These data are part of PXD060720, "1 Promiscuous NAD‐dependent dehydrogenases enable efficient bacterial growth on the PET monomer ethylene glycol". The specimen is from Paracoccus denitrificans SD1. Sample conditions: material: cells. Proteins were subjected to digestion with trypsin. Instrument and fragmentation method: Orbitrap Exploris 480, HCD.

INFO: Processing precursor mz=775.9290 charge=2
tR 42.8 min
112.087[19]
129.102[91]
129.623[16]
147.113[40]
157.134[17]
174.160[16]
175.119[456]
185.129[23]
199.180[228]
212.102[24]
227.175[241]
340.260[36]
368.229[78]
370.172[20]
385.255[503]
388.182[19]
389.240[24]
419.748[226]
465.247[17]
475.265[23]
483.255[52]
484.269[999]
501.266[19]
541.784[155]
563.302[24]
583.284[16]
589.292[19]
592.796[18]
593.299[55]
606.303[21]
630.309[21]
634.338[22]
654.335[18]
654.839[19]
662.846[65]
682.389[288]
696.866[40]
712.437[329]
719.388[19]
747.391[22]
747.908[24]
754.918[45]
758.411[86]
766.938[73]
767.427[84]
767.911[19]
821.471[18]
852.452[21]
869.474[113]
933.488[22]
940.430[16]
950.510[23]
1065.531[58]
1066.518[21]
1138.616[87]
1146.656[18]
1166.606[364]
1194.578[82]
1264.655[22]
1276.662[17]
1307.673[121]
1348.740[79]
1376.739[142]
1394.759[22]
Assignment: IILEDERPAEPLR (99%)
Mods: none | Error: -1.9 ppm | Share of listed intensity explained: 74% | Cleavages seen: 9 of 12 | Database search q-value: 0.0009 | From protein: DNA gyrase subunit B (gyrB, A1AZ36) | Protein positions: 216-228 | Precursor neutral mass: 1549.843 Da
Peak labels:
112.087,imm. R-NH3
175.119,y(1)
199.180,a(2)
227.175,b(2)
340.260,b(3)
368.229,y(3)-NH3
385.255,y(3)
419.748,y(7)^2
475.265,y(8)-H2O^2
484.269,y(8)^2
541.784,y(9)^2
606.303,y(10)^2
654.335,y(11)-NH3^2
654.839,y(11)-NH3^2 13C
662.846,y(11)^2
682.389,y(6)
719.388,y(12)^2
852.452,b(7)-NH3
869.474,b(7)
950.510,y(8)-NH3
1065.531,y(9)-NH3
1138.616,a(10)
1166.606,b(10)
1194.578,y(10)-NH3
1348.740,a(12)
1376.739,b(12)